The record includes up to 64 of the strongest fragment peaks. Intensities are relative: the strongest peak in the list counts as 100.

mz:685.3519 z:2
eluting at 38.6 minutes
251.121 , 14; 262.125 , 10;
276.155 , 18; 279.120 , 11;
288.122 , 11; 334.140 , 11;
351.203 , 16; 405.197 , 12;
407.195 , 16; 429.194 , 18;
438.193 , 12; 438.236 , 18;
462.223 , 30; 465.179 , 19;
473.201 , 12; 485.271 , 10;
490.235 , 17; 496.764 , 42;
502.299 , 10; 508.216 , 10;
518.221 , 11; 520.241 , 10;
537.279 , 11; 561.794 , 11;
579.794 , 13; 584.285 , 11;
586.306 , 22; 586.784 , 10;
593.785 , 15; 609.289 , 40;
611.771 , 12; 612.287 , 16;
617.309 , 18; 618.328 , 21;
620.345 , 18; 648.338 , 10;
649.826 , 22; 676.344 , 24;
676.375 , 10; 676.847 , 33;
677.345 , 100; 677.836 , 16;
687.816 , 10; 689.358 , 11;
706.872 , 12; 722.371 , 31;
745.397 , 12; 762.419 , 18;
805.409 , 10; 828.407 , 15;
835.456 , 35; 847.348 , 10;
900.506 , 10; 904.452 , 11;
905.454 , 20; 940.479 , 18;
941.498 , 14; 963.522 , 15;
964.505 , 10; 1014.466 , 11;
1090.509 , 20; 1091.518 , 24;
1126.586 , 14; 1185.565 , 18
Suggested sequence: KDYQLLFGEEK (prob. 99%)
Modified residues: none; Monoisotopic mass: 1368.6925 Da; Precursor error: -2.4 ppm; Backbone bonds with an ion: 8 of 10; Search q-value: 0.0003; Observed mass: 1368.689 Da; Residues whose order the peaks leave open: K1-D2, E10-K11
Ions assigned: 276.16 = y2 | 405.20 = y3 | 462.22 = y4 | 609.29 = y5 | 722.37 = y6 | 835.46 = y7 | 963.52 = y8 | 1126.59 = y9 | 407.20 = b3 | 648.34 = b5 | 518.22 = b4-NH3 | 620.35 = a5 | 676.34 = prec-H2O^2 | 676.85 = prec-NH3^2 | 334.14 = FGE internal | 520.24 = DYQL internal

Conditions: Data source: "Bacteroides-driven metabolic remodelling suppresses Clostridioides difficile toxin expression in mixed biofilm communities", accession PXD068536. The analysed material came from Phocaeicola dorei CL02T00C15. Sample details: strain: CL02T00C15; medium: SAB+ broth. Protease for the digest: trypsin. The measurements were made on timsTOF Pro.